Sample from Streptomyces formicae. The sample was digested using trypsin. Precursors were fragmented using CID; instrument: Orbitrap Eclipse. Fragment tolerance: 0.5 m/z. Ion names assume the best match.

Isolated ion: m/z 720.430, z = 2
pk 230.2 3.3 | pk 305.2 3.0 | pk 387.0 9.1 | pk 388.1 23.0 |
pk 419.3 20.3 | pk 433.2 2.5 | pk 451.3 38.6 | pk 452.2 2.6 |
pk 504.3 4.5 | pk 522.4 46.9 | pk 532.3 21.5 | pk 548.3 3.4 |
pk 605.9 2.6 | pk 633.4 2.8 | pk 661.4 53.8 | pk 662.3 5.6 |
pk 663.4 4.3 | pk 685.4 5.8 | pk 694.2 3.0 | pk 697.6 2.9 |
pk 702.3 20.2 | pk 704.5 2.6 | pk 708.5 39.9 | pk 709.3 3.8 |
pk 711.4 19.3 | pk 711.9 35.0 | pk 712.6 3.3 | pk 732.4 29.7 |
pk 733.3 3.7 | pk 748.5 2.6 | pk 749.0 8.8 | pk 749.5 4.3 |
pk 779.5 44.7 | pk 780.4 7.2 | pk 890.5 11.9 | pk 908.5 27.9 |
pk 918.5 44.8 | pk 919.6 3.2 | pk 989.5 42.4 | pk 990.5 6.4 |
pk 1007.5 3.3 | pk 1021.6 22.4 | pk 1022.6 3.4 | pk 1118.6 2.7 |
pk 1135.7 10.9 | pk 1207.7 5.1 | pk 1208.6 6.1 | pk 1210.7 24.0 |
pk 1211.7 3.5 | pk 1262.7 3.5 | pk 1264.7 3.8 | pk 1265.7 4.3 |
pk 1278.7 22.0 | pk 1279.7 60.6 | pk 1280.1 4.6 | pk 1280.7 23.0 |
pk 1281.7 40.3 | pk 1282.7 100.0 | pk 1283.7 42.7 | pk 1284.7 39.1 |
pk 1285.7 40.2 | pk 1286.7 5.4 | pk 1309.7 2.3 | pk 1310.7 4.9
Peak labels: [(419.3, "b1"), (433.2, "y1-H2O"), (451.3, "y1"), (452.2, "y1 M+1"), (522.4, "y2"), (532.3, "b2"), (633.4, "a3"), (661.4, "b3"), (662.3, "b3 M+1"), (708.5, "y3"), (709.3, "y3 M+1"), (711.4, "parent-H2O^2"), (732.4, "b4"), (733.3, "b4 M+1"), (779.5, "y4"), (780.4, "y4 M+1"), (890.5, "y5-H2O or a5"), (908.5, "y5"), (918.5, "b5"), (919.6, "b5 M+1"), (989.5, "b6"), (990.5, "b6 M+1"), (1021.6, "y6"), (1022.6, "y6 M+1")]
ID: (+304.21)-NLEAWAK(+304.21) (prob. 99%)
Mods: a TMTpro tag on the N-terminus and a TMTpro tag on K7 | Monoisotopic mass: 1438.8429 Da | Share of listed intensity explained: 46% | Cleavages seen: 6 of 6 | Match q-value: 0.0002 | Protein: Uncharacterized protein (KY5_7378, A0A291QLK9) | Protein positions: 28-34 | Taxon: Streptomyces formicae | Order not shown by the fragments: none